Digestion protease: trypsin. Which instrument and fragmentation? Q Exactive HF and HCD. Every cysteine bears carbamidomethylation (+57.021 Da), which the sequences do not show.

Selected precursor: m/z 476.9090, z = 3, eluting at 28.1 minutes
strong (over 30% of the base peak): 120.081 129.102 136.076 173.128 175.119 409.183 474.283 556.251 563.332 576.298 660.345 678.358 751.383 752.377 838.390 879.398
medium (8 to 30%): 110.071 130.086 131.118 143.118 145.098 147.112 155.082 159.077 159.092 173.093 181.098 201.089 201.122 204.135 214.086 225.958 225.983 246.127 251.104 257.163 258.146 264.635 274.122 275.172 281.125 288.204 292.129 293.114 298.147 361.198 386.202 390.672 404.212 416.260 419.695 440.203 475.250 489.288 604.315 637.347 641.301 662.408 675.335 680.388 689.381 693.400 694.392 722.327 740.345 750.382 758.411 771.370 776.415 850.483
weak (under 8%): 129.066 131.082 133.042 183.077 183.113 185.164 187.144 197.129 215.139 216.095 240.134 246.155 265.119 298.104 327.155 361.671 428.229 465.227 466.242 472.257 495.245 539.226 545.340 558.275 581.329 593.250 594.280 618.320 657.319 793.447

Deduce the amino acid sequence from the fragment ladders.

Neutral precursor mass: 1427.705 Da, from m/z 476.9090 at charge 3+.

Stepping through the y ions from the C-terminus, beginning from water plus a proton (19.018):
y1 147.112: +128.094 = K
y2 275.172: +128.060 = Q
y3 404.212: +129.040 = E
y4 475.250: +71.038 = A
y5 576.298: +101.048 = T
y6 689.381: +113.083 = L/I
y7 776.415: +87.034 = S
From the end of the y ladder to the whole peptide (MH+): 652.30 = unidentified residues

b series read N-terminus first; origin at a proton (1.007):
b ion 281.125: +280.118 = unidentified residues
b ion 409.183: +128.058 = Q
b ion 556.251: +147.068 = F

Between the cleavages of b 556.251 and y 776.415, by the precursor mass: 97.05 = P

Partial sequence: [gap 280.118]QFPSLTAEQK. L = Leu or Ile.

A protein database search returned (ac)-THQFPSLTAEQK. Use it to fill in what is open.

280.118: (ac)-TH, 280.117 by calculation
Peptide mass: 1427.704 Da (calculated).

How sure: 99%
Peak labels: H immonium = 110.071; F immonium = 120.081; y1-H2O = 129.102; y1-NH3 = 130.086; y1 = 147.112; y2-H2O = 257.163; y2-NH3 = 258.146; y2 = 275.172; b2 = 281.125; b5++ = 327.155; y3-H2O = 386.202; y3 = 404.212; b3 = 409.183; y8-H2O++ = 428.229; y4 = 475.250; b4-NH3 = 539.226; b4 = 556.251; y5 = 576.298; y6 = 689.381; b6-H2O = 722.327; y7-H2O = 758.411; y7 = 776.415